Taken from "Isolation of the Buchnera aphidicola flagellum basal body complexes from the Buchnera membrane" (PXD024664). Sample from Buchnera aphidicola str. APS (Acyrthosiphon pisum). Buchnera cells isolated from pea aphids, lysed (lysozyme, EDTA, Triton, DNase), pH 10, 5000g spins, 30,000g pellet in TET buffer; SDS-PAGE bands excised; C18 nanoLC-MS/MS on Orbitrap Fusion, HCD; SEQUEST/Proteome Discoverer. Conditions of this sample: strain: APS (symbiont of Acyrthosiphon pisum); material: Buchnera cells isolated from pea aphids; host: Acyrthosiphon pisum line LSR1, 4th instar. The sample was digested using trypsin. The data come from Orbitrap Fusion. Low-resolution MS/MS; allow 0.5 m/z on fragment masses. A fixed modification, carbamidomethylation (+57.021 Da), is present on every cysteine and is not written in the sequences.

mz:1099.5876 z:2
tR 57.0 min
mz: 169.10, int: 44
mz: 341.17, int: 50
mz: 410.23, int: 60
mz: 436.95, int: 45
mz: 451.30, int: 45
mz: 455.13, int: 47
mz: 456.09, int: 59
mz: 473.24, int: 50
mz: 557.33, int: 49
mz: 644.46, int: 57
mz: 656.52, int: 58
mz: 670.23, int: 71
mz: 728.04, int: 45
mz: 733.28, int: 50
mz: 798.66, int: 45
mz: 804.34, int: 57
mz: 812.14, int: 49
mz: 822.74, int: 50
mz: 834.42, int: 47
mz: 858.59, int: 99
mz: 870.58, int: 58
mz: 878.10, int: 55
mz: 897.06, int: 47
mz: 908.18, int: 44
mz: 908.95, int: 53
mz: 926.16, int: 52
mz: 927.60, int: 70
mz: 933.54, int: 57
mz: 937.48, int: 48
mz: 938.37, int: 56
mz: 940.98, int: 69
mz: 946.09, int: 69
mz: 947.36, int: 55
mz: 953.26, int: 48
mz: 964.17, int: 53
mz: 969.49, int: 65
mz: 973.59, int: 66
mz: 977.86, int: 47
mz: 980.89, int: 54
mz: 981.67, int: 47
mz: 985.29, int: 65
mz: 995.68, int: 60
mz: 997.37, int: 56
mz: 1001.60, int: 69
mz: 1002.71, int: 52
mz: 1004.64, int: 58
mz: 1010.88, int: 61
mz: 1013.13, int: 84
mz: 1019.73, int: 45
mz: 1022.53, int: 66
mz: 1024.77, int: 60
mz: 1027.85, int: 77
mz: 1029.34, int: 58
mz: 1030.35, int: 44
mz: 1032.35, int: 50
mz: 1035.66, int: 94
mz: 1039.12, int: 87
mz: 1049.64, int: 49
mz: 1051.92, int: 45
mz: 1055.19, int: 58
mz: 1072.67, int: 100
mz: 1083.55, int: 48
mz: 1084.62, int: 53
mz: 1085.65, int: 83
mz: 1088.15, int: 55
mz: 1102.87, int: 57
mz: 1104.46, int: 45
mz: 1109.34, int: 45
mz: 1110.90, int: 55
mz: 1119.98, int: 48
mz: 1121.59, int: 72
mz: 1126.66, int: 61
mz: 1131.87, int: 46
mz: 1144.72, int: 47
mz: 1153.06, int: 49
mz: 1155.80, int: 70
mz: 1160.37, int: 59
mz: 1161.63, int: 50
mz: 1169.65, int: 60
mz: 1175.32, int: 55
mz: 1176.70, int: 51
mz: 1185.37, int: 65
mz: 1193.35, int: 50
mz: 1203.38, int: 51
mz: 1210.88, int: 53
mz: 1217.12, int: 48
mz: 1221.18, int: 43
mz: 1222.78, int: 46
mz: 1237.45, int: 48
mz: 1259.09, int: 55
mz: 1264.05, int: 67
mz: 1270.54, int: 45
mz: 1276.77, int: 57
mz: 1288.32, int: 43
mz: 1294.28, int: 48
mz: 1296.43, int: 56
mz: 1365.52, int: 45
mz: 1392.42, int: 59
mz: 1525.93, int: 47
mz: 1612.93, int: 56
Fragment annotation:
473.24	b5
644.46	y6
858.59	y8
973.59	y9
1072.67	y10
1126.66	b11
1525.93	y14
1612.93	y15
What it could be:
#1 SIGNTISPNEIVDTLGADILR (probable)
PTMs: none
Chemical formula: C94H160N26O34
Bonds covered: 7 of 20
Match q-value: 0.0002
Protein: Isoleucine--tRNA ligase (ileS, P57249)
Position in protein: 608-628
Neutral mass: 2197.161 Da
Residues whose order the peaks leave open: S1-T5, P8-I11, T14-L15, G16-R21